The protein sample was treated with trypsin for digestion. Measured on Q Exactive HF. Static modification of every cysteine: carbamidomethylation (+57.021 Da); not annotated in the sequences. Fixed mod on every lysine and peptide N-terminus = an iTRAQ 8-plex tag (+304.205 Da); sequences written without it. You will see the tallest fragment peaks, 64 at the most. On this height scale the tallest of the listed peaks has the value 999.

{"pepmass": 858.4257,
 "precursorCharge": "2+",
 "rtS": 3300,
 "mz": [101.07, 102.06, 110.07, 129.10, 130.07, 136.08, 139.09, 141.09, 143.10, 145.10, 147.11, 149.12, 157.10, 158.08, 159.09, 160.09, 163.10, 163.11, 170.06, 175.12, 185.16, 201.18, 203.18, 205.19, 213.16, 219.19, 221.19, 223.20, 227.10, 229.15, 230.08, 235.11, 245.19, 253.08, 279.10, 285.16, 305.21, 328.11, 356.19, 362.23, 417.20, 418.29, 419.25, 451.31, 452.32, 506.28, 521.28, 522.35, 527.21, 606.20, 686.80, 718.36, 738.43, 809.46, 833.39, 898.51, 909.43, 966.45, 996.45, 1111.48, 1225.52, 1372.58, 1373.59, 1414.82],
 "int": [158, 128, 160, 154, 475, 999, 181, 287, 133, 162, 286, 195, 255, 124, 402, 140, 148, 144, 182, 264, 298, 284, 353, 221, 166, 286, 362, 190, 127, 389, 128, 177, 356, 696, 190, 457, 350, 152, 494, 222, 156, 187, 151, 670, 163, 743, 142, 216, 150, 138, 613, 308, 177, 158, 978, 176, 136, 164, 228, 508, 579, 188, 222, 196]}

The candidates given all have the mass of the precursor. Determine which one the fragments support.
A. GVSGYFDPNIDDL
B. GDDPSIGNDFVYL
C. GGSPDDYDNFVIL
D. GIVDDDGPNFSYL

C = GGSPDDYDNFVIL.

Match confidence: 99%
Annotated peaks: 136.08: immonium Y, 833.39: b6, 506.28: b3, 1225.52: b9, 1111.48: b8, 245.19: y2, 718.36: b5, 996.45: b7, 362.23: b1, 1373.59: b10 isotope, 1372.58: b10, 328.11: internal PDD, 419.25: b2, 606.20: internal PDDYD